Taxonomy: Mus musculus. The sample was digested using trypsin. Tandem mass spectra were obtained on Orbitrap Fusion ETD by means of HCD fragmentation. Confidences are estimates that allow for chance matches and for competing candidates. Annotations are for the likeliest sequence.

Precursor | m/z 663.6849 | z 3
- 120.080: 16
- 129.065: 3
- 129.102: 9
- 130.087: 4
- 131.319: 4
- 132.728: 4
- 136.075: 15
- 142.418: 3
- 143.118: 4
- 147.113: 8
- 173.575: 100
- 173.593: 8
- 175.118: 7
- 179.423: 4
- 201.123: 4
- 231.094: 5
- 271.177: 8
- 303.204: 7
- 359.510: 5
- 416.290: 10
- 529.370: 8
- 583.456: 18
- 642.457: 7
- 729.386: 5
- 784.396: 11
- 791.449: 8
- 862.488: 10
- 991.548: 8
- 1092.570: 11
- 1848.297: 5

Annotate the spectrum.
147.11 y1 +K, 303.20 y3 +GV, 416.29 y4 +L, 529.37 y5 +I, 642.46 y6 +L, 791.45 y7 +C[Methylthio], 862.49 y8 +A, 991.55 y9 +E, 1092.57 y10 +T, 129.07 b2 +AG, 784.40 b8, 129.10 y1-H2O, 130.09 y1-NH3

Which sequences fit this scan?
AGGILQEDITEAC[Methylthio]LILGVK - 99%

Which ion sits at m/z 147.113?
m/z 147.113 = y1; the last residue (K), charge 1+.

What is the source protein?
Alpha-aminoadipic semialdehyde synthase, mitochondrial (Aass, Q99K67), residues 75 to 93.